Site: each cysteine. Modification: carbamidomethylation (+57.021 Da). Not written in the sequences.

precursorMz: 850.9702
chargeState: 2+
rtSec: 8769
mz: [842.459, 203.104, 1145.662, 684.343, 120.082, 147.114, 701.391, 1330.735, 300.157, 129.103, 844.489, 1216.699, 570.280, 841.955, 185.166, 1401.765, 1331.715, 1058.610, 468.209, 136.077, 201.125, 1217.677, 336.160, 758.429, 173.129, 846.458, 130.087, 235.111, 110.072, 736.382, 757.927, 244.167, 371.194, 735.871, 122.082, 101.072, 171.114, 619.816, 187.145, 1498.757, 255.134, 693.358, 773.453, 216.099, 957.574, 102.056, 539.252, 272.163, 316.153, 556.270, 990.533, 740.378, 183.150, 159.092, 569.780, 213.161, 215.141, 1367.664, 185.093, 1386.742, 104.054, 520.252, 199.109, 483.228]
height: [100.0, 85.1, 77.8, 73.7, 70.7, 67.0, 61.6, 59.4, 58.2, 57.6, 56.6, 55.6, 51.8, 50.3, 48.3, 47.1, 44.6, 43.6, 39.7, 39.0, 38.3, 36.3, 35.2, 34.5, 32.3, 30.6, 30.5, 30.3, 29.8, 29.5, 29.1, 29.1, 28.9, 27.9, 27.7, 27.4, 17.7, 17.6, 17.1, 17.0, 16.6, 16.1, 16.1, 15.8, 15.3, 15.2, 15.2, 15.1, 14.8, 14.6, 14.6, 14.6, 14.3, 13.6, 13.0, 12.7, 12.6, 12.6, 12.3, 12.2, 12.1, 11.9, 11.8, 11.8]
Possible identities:
  N(deam)AIANASTLAEVERLK, probability 0.99
Mods: deamidation on N1
Chemical formula: C72H125N21O26
Monoisotopic mass: 1699.9105 Da
Intensity explained: 49%
Source protein: U2 small nuclear ribonucleoprotein A' (SNRPA1, P09661)
Assigned peaks: 102.056: E immonium | 129.103: y_1-H2O+ | 130.087: y_1-NH3+ | 147.114: y_1+ | 187.145: int(TL-CO) | 215.141: int(TL) | 272.163: a_3+ | 300.157: b_3+ | 371.194: b_4+ | 468.209: b_5-NH3+ | 539.252: b_6-NH3+ | 556.270: b_6+ | 701.391: y_13++ | 757.927: y_14++ | 758.429: y_14++ iso1 | 773.453: y_6+ | 841.955: precursor-H2O++ | 842.459: precursor-NH3++ | 844.489: y_7+ | 957.574: y_8+ | 1058.610: y_9+ | 1145.662: y_10+ | 1216.699: y_11+ | 1330.735: y_12+ | 1401.765: y_13+

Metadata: Species of origin: Homo sapiens. Sample details: method: Q Exactive, LC-MS/MS. The digestion used trypsin. Frag. method: HCD.